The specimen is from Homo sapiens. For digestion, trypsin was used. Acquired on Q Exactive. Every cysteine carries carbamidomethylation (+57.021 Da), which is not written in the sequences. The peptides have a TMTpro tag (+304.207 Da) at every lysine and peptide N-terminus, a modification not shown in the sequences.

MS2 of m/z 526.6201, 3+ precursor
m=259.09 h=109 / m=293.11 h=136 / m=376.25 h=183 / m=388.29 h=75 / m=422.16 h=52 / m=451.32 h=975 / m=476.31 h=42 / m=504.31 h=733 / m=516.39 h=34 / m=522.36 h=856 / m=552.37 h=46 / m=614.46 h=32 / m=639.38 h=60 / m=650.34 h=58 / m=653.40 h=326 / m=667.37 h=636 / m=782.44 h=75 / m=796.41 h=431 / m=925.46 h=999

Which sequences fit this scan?
AQYEEMAK [99%]

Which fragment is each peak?
259.09 int EE, 293.11 int YE, 376.25 b_1, 451.32 y_1, 476.31 a_2, 504.31 b_2, 522.36 y_2, 639.38 a_3, 650.34 b_3-NH3, 653.40 y_3, 667.37 b_3, 782.44 y_4, 796.41 b_4, 925.46 b_5

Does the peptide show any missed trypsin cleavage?
It has none.

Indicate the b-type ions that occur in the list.
b1, b2, b3, b4 and b5.

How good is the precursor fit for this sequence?
Calculated m/z: 526.6212; error: -2.0 ppm.

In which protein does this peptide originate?
Keratin, type II cytoskeletal 7 (KRT7, P08729), residues 266 to 273.